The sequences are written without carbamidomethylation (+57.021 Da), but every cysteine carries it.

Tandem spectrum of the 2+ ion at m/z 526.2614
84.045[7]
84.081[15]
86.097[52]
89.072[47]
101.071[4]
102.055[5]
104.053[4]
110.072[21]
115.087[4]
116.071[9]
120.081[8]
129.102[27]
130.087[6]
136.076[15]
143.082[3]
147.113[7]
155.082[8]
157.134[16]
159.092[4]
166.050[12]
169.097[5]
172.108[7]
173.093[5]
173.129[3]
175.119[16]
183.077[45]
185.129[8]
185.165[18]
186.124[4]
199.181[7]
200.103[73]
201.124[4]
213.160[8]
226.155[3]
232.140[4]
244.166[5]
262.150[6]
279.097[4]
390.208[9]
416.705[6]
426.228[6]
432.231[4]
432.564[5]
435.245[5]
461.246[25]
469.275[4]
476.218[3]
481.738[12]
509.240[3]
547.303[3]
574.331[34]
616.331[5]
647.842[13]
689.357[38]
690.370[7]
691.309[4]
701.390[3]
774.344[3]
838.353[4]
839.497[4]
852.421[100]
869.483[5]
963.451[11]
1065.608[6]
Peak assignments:
84.045  Q-17 immonium
86.097  L/I immonium
101.071  Q immonium
136.076  Y immonium
157.134  int LA-28
172.108  a2
175.119  y1
183.077  b2-17
185.129  int LA
200.103  b2
262.150  y2
279.097  int YD
390.208  y3
461.246  y4
481.738  y8-18^2
574.331  y5
689.357  y6
852.421  y7
963.451  y8-17
Proposed sequence: AQYDLAQSR [0.99]
Theoretical neutral mass: 1050.5094 Da
Precursor mass error: -1.1 ppm
Intensity explained: 59%
Cleavages seen: 7 of 8
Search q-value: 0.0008
Protein match: Efflux transporter outer membrane subunit (EHO51_13620, A0A3G8M902)
Precursor neutral mass: 1050.508 Da
Residues whose order the peaks leave open: A1-Q2

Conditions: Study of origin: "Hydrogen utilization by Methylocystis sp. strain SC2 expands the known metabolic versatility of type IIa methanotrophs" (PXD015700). Biological source: Methylocystis hydrogenophila. The sample: strain: SC2; material: cells. The sample was digested using trypsin. What were the spectra measured on? Q Exactive.